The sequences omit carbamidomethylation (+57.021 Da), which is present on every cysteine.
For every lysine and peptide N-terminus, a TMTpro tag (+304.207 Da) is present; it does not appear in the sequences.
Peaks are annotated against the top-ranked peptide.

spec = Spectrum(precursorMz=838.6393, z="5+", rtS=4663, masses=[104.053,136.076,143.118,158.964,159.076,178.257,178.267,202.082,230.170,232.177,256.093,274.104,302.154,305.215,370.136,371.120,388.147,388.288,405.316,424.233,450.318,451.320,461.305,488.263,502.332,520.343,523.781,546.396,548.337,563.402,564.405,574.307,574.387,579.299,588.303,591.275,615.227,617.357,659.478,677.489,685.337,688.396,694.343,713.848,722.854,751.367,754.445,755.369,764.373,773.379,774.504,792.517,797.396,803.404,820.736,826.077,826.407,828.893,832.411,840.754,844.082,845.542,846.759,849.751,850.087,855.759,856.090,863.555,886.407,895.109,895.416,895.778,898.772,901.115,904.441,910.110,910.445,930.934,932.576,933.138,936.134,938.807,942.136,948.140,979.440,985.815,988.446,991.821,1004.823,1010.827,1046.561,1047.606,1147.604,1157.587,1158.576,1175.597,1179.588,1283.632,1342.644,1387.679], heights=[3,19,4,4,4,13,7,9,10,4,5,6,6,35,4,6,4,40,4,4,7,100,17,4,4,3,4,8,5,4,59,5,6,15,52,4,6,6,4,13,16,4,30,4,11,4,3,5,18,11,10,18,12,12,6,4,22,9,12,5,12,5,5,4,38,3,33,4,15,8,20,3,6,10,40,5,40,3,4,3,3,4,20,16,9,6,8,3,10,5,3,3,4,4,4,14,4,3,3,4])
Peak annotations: nothing assigned
Suggested sequence: no peptide assigned
Neutral mass: 4188.160 Da

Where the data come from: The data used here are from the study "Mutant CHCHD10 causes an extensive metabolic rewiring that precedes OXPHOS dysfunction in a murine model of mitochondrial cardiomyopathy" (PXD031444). The analysed material came from Mus musculus. Sample conditions: material: heart. The digest was prepared with trypsin. Fragmentation by HCD; spectra measured on Orbitrap Fusion Lumos.